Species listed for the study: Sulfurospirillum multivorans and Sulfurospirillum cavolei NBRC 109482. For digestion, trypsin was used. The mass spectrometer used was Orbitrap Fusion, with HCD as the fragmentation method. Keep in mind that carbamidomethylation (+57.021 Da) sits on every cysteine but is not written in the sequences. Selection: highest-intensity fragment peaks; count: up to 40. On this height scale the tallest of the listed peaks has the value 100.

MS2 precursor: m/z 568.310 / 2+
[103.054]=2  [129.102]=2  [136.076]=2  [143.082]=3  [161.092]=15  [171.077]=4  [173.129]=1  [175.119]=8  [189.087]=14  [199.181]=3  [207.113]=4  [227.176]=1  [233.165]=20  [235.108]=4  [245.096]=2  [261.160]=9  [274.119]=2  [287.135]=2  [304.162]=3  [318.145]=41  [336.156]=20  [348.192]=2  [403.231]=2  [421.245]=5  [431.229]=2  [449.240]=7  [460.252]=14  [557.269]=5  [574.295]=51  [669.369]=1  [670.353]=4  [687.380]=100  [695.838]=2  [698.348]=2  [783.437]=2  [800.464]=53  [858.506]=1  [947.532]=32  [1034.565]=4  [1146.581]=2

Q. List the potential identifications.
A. TSFIINGVER - near certain, 99%

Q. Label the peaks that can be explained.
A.
161.092,a2
171.077,b2-H2O
175.119,y1
189.087,b2
199.181,int II-CO
207.113,int SF-CO
227.176,int II
233.165,int FI-CO
235.108,int SF
261.160,int FI
287.135,y2-NH3
304.162,y2
318.145,b3-H2O
336.156,b3
348.192,int SFI
403.231,y3
421.245,a4
431.229,b4-H2O
449.240,b4
460.252,y4
557.269,y5-NH3
574.295,y5
669.369,y6-H2O
670.353,y6-NH3
687.380,y6
783.437,y7-NH3
800.464,y7
947.532,y8
1034.565,y9

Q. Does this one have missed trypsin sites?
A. Zero missed sites.

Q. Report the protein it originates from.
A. DNA-directed RNA polymerase subunit beta (rpoB, A0AA86AJL6, Sulfurospirillum multivorans), residues 138 to 147.